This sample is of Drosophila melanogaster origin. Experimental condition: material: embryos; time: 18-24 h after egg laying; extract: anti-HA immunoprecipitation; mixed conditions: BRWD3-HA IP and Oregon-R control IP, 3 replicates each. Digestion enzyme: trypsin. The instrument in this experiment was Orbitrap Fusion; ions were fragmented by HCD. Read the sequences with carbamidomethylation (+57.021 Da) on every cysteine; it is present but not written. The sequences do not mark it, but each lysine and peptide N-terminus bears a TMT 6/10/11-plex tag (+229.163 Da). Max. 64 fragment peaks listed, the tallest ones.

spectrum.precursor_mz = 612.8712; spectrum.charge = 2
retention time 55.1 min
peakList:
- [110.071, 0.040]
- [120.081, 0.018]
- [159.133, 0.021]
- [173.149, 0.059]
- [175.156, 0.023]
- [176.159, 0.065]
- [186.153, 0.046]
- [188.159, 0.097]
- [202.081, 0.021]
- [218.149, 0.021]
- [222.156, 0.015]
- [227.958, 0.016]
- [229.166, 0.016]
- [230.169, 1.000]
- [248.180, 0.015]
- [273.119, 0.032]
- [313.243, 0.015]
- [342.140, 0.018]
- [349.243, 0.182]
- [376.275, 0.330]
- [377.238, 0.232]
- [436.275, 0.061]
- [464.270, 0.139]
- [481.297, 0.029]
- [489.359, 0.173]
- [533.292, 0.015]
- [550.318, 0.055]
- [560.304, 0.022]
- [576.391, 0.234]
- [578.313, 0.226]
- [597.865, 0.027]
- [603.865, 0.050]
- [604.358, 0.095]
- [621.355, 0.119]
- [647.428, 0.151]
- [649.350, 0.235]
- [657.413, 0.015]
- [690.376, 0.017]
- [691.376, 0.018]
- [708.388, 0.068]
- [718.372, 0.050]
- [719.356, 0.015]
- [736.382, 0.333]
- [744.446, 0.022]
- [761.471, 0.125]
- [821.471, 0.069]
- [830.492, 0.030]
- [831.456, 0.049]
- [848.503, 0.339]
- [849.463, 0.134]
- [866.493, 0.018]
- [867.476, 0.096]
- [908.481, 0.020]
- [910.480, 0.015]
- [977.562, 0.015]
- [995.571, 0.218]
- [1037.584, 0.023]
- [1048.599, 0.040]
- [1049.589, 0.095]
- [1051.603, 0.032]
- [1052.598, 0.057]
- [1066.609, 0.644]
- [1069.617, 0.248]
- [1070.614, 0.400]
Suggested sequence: FSNASLK
Confidence: 99%
PTMs: only the fixed ones; Elemental formula: C50[13C]8H95N11[15N]2O15; Monoisotopic mass: 1223.7280 Da; Error: -0.1 ppm; Share of listed intensity explained: 65%; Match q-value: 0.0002; Protein: IGF-II mRNA-binding protein, isoform L (Imp, M9NF14); Residues: 396-402; Protein's organism: Drosophila melanogaster
Peak identities:
m/z 120.081: Imm-F
m/z 202.081: internal-SN
m/z 230.169: whole tag
m/z 273.119: internal-SNA
m/z 349.243: a1
m/z 376.275: y1
m/z 377.238: b1
m/z 436.275: a2
m/z 464.270: b2
m/z 489.359: y2
m/z 550.318: a3
m/z 560.304: b3-18
m/z 576.391: y3
m/z 578.313: b3
m/z 603.865: precursor-18(2+)
m/z 604.358: precursor-17(2+)
m/z 621.355: a4
m/z 647.428: y4
m/z 649.350: b4
m/z 708.388: a5
m/z 718.372: b5-18
m/z 719.356: b5-17
m/z 736.382: b5
m/z 744.446: y5-17
m/z 761.471: y5
m/z 821.471: a6
m/z 830.492: y6-18
m/z 831.456: b6-18
m/z 848.503: y6
m/z 849.463: b6